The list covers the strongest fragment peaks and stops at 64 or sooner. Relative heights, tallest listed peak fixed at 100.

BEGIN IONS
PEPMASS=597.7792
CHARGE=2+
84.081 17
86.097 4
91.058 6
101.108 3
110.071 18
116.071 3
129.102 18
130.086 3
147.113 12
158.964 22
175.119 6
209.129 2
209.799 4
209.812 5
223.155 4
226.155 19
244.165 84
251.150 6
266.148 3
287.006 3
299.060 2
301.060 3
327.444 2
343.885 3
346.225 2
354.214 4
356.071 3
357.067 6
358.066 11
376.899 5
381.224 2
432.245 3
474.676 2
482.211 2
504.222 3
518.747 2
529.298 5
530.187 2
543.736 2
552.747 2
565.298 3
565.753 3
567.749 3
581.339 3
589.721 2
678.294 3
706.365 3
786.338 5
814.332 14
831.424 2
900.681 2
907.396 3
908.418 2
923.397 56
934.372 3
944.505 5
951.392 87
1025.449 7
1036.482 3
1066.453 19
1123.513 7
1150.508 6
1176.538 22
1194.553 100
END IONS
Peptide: ASDNTGVFHPK with a sodium ion in place of a proton (+21.982 Da); the site is not settled (confidence 0.90)
Species: Nitrososphaera viennensis
Peak labels: 84.081: Imm-K-NH3, 101.108: Imm-K, 110.071: Imm-H, 129.102: y1-H2O, 130.086: y1-NH3, 147.113: y1, 226.155: y2-H2O, 244.165: y2, 381.224: y3, 518.747: y9^2, 786.338: a8, 814.332: b8, 923.397: a9, 934.372: b9-NH3, 951.392: b9, 1036.482: y9, 1123.513: y10, 1194.553: parent

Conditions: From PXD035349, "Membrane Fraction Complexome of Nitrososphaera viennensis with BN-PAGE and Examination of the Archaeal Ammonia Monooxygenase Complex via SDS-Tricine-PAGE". Sampled organism(s): Nitrososphaera viennensis EN76. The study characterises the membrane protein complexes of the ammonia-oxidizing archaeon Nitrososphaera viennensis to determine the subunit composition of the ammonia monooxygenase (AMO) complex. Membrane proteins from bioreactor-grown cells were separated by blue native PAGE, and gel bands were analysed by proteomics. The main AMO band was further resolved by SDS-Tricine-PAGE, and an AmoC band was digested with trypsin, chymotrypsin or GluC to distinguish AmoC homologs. Sample details: strain: EN76; material: membrane fraction; medium: freshwater medium with ammonium chloride and pyruvate; setting: continuous bioreactor culture; extract: n-dodecyl-beta-D-maltoside solubilised membrane proteins, gel bands. Digestion of the proteins employed trypsin. Measurements were performed with Q Exactive HF as the instrument. These are deconvoluted peaks, so an ion of higher charge, the precursor included, can appear at its 1+ m/z.